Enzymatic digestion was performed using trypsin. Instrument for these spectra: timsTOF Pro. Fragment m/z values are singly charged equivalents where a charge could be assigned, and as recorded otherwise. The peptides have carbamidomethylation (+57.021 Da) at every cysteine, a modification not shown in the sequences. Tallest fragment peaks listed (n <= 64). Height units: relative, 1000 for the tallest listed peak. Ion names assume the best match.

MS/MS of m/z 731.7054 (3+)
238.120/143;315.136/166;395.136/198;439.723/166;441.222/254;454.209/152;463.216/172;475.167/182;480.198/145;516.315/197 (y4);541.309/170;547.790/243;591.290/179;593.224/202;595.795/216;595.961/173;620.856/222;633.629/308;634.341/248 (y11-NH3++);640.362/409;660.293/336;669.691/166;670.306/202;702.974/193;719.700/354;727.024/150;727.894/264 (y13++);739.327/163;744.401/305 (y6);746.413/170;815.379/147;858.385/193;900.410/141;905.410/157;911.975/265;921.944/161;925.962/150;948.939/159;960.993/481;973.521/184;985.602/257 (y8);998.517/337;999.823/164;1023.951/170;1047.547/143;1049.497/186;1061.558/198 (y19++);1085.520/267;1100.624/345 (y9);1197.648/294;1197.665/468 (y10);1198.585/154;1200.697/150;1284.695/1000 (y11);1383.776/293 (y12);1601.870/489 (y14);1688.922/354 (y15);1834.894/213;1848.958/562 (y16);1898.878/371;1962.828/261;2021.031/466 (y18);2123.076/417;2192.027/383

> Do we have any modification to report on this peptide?
Yes. Modification(s): deamidation on N12.

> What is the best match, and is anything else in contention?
{"ATTACSFAVSPN[+0.9840]LKPMQQIK": "high"}

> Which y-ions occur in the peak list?
y4, y6, y8, y9, y10, y11, y12, y13, y14, y15, y16, y18 and y19.

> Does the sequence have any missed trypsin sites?
No missed sites.

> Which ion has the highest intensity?
m/z 1284.695 = y11; the last 11 residues (SPNLKPMQQIK), charge 1+.